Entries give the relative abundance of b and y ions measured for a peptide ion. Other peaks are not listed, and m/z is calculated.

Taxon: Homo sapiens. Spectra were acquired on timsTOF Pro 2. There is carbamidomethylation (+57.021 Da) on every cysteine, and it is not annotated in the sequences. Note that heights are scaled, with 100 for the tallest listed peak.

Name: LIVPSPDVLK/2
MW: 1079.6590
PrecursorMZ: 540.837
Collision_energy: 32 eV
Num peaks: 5
326.244 38 b3
658.377 52 y6
755.430 100 y7
854.498 43 y8
967.582 20 y9

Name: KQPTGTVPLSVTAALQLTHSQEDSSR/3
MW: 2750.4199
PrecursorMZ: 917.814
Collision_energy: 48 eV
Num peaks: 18
349.183 40 y3
580.271 76 y10^2+
593.253 49 y5
613.330 75 b6
644.300 60 y11^2+
700.842 100 y12^2+
712.399 27 b7
721.311 48 y6
796.954 56 b16^2+
808.343 24 y7
922.536 51 b9
945.402 37 y8
1020.521 76 y19^2+
1046.450 98 y9
1070.056 79 y20^2+
1159.534 50 y10
1199.614 38 y23^2+
1248.141 83 y24^2+

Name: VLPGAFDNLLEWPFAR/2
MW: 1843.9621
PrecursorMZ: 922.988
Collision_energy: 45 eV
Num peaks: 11
393.224 28 y3
490.277 100 y4
585.340 31 b6
676.357 38 y5
805.399 81 y6
918.483 17 y7
1031.567 8 y8
1145.610 35 y9
1260.637 35 y10
1407.706 18 y11
1478.743 4 y12